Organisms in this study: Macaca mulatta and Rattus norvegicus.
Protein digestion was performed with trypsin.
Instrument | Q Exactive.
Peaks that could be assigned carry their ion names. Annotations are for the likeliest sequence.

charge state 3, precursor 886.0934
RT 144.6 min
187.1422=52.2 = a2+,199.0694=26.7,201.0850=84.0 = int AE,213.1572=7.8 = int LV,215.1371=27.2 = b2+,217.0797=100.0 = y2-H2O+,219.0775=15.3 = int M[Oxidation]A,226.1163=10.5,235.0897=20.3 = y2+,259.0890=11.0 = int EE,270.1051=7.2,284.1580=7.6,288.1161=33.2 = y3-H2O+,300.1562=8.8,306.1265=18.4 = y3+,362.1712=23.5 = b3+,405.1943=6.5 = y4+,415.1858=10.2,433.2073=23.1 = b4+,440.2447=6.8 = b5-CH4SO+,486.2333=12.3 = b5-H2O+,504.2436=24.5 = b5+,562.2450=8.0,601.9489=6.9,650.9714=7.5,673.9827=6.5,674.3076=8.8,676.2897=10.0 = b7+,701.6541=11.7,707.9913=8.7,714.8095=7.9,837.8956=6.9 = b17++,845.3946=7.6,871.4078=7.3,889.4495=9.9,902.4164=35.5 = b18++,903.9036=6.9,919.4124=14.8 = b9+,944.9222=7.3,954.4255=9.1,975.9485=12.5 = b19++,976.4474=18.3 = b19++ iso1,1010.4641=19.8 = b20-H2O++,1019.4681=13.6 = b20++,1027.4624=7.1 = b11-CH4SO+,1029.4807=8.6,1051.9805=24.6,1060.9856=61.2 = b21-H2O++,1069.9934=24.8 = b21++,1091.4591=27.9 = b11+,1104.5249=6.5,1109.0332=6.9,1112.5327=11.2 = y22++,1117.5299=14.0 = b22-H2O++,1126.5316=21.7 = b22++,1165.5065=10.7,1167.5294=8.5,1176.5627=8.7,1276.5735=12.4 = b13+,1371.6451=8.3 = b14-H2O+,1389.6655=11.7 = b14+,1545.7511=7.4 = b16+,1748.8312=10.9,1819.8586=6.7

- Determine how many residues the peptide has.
  Number of residues: 26.

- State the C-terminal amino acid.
  Serine, S.

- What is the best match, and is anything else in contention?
  1) TLM[Oxidation]AAGDKDGDGKIGVEEFSTLVAES (near certain, 99%)

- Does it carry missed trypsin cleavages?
  2 altogether: after K8 and K13.

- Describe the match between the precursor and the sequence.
  From the calculated m/z, 886.0935, an error of -0.1 ppm follows.

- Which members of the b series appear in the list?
  b2, b3, b4, b5, b7, b9, b11, b13, b14, b16, b17, b18, b19, b20, b21 and b22.

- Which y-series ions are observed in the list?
  y2, y3, y4 and y22.